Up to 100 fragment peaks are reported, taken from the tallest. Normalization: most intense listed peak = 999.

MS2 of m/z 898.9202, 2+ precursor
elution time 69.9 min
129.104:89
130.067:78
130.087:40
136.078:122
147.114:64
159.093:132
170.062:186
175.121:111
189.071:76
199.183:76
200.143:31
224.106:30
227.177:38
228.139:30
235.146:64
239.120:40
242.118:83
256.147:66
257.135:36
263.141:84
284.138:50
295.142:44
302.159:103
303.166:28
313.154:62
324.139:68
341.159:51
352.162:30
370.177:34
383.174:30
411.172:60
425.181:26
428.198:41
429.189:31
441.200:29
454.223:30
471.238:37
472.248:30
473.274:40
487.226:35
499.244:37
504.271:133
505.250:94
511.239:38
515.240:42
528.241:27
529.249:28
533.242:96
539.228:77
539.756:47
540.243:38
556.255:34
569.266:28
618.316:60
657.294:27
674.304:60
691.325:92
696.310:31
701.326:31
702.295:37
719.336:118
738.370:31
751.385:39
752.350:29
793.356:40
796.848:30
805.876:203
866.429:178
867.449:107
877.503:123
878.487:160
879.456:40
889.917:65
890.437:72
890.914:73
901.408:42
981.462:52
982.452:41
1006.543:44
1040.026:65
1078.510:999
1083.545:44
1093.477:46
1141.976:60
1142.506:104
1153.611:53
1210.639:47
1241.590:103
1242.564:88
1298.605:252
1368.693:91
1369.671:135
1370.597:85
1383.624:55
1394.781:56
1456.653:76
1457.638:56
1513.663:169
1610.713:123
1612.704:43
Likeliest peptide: WPGSAGYPDFTNPTMR (0.99)
Error: +15.0 ppm; Explained intensity: 46%; Bonds covered: 12 of 15; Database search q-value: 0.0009; From protein: Neutral alpha-glucosidase AB (GANAB, Q14697); Position in protein: 503-518; Observed mass: 1795.826 Da; Termini: one end was not made by the enzyme
Labelled peaks: 136.078 = imm. Y, 159.093 = imm. W, 175.121 = y(1), 256.147 = a(2), 284.138 = b(2), 295.142 = internal TNP-H2O, 313.154 = internal TNP, 341.159 = b(3), 370.177 = internal PGSAG, 428.198 = b(4), 471.238 = a(5), 487.226 = y(4)-NH3, 499.244 = b(5), 504.271 = y(4), 533.242 = internal PGSAGY, 539.756 = y(9) 2+, 556.255 = b(6), 618.316 = y(5), 701.326 = y(6)-H2O, 796.848 = y(15)-H2O 2+, 805.876 = y(15) 2+, 866.429 = y(7), 889.917 = prec-H2O 2+, 981.462 = y(8), 1078.510 = y(9), 1241.590 = y(10), 1298.605 = y(11), 1456.653 = y(13), 1513.663 = y(14), 1610.713 = y(15)

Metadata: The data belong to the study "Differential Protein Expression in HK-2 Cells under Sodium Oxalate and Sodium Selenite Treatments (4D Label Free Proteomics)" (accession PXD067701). Organism of origin: Homo sapiens. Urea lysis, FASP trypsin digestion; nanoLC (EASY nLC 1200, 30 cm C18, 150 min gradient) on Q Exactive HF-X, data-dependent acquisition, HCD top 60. Recorded for this sample: strain: HK-2; material: cells; treatment: sodium oxalate. enzyme=trypsin. Fragmentation used: HCD.